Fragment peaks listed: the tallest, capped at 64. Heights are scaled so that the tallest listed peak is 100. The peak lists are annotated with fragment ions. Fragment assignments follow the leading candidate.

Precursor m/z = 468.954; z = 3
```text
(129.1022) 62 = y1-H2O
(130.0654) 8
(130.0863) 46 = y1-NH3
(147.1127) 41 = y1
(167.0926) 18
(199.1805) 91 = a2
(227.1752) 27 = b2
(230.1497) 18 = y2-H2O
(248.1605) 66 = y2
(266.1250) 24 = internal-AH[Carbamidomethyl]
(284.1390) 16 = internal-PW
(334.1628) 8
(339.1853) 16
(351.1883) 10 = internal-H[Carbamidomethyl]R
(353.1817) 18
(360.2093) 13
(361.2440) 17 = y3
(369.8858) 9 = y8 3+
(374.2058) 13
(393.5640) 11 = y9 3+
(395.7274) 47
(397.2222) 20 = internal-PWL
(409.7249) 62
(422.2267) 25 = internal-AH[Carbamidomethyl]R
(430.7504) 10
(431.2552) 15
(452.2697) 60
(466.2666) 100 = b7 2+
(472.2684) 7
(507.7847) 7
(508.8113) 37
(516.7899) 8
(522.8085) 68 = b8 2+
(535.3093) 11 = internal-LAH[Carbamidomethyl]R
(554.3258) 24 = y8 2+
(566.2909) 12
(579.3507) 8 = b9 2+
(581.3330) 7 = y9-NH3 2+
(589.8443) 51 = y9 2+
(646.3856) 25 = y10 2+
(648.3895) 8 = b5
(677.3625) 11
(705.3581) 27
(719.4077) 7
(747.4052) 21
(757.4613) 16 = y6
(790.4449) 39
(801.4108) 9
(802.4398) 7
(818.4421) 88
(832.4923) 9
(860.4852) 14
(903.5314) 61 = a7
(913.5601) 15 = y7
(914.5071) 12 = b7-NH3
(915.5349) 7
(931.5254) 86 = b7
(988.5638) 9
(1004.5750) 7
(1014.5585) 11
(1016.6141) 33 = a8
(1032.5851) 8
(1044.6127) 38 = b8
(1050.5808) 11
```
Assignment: LLAH[Carbamidomethyl]RPWLITK
How sure: strong, 90%
Mods: carbamidomethylation on H4; Intensity explained: 62%; Backbone bonds with an ion: 9 of 10; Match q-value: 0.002; Order not shown by the fragments: P6-W7

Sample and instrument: The sample was taken from Homo sapiens. Recorded for this sample: strain: HepG2; material: cell lysate; extract: anti-Flag pull-down; time: 24 h after adenovirus. Digested with trypsin. These are HCD spectra acquired on Orbitrap Fusion.